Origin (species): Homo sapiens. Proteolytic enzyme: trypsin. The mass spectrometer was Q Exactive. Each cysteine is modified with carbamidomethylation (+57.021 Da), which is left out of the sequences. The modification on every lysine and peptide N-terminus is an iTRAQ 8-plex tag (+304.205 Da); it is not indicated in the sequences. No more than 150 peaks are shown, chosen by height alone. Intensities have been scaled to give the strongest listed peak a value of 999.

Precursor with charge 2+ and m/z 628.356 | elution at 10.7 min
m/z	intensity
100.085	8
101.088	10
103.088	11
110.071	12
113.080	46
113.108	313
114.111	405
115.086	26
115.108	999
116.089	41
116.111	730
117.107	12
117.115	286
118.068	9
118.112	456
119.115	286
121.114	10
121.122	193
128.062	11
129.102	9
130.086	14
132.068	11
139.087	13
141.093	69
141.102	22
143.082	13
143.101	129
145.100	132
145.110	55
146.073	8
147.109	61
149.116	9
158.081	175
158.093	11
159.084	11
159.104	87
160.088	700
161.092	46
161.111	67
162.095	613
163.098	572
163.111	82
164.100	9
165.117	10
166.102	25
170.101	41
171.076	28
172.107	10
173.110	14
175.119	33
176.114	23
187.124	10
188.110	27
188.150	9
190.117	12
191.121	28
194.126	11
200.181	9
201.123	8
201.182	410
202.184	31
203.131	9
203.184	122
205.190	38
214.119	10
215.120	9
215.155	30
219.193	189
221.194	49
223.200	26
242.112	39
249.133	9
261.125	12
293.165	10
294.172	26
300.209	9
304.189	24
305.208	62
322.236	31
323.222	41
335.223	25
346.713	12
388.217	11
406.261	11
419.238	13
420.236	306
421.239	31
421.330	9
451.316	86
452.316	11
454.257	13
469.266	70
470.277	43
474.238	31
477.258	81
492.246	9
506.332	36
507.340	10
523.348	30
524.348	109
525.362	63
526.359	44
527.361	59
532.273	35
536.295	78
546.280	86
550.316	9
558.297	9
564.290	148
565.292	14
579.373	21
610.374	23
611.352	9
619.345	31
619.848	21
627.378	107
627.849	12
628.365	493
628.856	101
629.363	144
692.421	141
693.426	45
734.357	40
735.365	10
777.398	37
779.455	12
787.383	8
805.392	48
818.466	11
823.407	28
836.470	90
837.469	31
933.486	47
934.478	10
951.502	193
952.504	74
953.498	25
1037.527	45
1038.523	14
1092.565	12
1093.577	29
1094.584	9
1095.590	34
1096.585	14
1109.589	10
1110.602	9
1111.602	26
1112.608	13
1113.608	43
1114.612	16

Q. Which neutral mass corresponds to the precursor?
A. Neutral mass: 1254.697 Da; formula: (m/z − 1.00728) × 2.

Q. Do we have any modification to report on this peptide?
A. Yes. What should be reported: oxidation on P4.

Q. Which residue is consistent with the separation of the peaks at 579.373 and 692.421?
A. The gap equals 113.048 and corresponds to proline (P) with oxidation, which has a residue mass of 113.048.

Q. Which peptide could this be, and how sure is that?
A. DGSP[Oxidation]GAK (prob. 0.90)

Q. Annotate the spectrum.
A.
- 113.108: reporter
- 114.111: reporter
- 115.108: reporter
- 116.111: reporter
- 117.107: reporter
- 117.115: reporter
- 118.112: reporter
- 119.115: reporter
- 121.114: reporter
- 121.122: reporter
- 305.208: whole tag
- 346.713: y4(2+)
- 420.236: b1
- 421.239: b1 isotope
- 451.316: y1
- 452.316: y1 isotope
- 477.258: b2
- 536.295: a3
- 546.280: b3-18
- 564.290: b3
- 565.292: b3 isotope
- 579.373: y3
- 619.345: precursor-18(2+)
- 619.848: precursor-18(2+) isotope
- 692.421: y4
- 693.426: y4 isotope
- 734.357: b5
- 735.365: b5 isotope
- 777.398: a6
- 779.455: y5
- 787.383: b6-18
- 805.392: b6
- 818.466: y6-18
- 836.470: y6
- 837.469: y6 isotope

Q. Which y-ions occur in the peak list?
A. y1, y3, y4, y5 and y6.

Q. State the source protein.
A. Collagen alpha-1(I) chain (COL1A1, P02452), residues 1027 to 1033.

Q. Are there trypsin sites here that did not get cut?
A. None.

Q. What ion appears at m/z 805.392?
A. The peak at m/z 805.392 is b6: the first 6 residues (DGSPGA), charge 1+.